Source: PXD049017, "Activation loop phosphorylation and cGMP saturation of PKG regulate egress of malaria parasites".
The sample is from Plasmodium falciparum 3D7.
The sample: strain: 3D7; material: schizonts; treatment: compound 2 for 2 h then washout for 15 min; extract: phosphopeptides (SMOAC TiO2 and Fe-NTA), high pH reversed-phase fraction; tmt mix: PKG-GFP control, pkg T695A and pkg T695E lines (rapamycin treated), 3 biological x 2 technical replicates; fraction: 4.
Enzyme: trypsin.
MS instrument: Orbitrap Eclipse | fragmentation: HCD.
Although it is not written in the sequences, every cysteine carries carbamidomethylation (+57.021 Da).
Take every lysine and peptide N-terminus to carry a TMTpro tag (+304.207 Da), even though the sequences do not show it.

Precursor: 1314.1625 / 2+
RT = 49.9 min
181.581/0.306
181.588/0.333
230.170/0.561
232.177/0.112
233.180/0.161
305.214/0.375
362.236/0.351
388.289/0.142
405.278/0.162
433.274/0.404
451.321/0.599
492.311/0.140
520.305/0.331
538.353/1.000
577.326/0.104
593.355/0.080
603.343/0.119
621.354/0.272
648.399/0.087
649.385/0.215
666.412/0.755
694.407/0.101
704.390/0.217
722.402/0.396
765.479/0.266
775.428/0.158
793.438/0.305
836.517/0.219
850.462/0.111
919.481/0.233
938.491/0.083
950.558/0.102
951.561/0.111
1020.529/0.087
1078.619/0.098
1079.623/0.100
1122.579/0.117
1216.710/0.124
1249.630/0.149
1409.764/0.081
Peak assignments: 451.32 y1 +K, 538.35 y2 +S, 666.41 y3 +Q, 765.48 y4 +V, 836.52 y5 +A, 950.56 y6 +N, 1078.62 y8 +GA, 362.24 b1 +G, 433.27 b2 +A, 520.31 b3 +S, 621.35 b4 +T, 722.40 b5 +T, 793.44 b6 +A, 850.46 b7 +G, 648.40 y3-18, 649.39 y3-17, 603.34 b4-18, 704.39 b5-18, 775.43 b6-18, 919.48 b8-98, 1020.53 b9-98, 1249.63 b12-98, 405.28 a2, 492.31 a3, 593.36 a4, 694.41 a5, 305.21 tag ion, 951.56 y6 isotope, 1079.62 y8 isotope
Putative peptide: GASTTAGS[Phospho]TTGATTGANAVQSK (confidence 0.70) or GASTTAGST[Phospho]TGATTGANAVQSK (confidence 0.15) or GASTTAGSTT[Phospho]GATTGANAVQSK (confidence 0.10)
Protein match: Knob-associated histidine-rich protein (PF3D7_0202000, Q9TY99); Precursor neutral mass: 2626.310 Da